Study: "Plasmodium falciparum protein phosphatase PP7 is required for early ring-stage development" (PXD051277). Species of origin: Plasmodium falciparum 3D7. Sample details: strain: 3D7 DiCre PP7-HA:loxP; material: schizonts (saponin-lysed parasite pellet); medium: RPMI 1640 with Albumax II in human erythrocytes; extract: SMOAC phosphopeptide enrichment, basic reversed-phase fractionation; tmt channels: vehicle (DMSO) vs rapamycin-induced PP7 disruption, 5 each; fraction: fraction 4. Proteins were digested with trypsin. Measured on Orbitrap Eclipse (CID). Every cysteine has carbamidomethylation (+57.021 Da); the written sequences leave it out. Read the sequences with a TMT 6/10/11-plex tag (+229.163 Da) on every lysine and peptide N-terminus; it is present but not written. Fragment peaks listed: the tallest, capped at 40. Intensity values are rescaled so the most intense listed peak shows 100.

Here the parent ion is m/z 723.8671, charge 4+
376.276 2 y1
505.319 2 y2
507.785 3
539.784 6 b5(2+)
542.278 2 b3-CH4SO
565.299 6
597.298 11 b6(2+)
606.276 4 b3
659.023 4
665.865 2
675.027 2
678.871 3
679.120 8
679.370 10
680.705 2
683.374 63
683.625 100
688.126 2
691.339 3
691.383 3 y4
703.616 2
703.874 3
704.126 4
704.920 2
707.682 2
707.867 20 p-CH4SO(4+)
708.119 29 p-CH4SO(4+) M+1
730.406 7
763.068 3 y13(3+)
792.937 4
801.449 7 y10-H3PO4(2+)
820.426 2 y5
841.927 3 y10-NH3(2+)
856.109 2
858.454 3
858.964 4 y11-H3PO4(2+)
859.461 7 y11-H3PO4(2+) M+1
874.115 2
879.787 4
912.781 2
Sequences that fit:
- NM(ox)DKDDQNLKS(ph)EGEEK [strong]
Mods: oxidation on M2 and phosphorylation on S11
Elemental formula: C106[13C]16H203N26[15N]4O45PS
Error: -0.1 ppm
Bond coverage: 7 of 15
Protein's organism: Plasmodium falciparum
Residues whose order the peaks leave open: N1-D3, K4-D5, Q7-S11, G13-E14